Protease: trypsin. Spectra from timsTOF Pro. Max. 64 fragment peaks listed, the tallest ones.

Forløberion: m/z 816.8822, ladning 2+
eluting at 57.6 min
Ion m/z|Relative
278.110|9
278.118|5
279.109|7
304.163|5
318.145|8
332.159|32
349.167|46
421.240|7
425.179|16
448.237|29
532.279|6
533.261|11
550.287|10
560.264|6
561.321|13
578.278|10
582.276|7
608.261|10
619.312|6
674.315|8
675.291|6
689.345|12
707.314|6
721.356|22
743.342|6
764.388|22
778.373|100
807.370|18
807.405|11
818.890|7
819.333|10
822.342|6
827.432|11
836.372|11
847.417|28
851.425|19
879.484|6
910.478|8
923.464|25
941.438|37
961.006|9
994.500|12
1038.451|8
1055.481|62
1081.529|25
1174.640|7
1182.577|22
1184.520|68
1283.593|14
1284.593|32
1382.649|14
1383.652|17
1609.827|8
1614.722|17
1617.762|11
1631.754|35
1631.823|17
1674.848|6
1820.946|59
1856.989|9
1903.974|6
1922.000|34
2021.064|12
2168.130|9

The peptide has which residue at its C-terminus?
K = lysine.

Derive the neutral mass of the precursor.
1631.750 Da [(m/z − 1.00728) × 2].

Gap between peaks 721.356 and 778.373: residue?
A gap of 57.017 fits glycine (G), residue mass 57.021.

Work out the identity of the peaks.
int. NY = 278.110 | b3-18 = 332.159 | y3 = 349.167 | y4 = 448.237 | a5 = 550.287 | b5-18 = 560.264 | y5 = 561.321 | b5 = 578.278 | b6-18 = 674.315 | b6-17 = 675.291 | y6 = 721.356 | y7 = 778.373 | y8 = 941.438 | y9-17 = 1038.451 | y9 = 1055.481 | y10 = 1184.520 | y11 = 1283.593 | b11 = 1284.593 | y12 = 1382.649 | y12 M+1 = 1383.652

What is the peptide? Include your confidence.
YSVVENYGC(+57.02)LVDSK - 99%

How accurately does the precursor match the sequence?
We calculate m/z 816.8823, so the error is -0.2 ppm.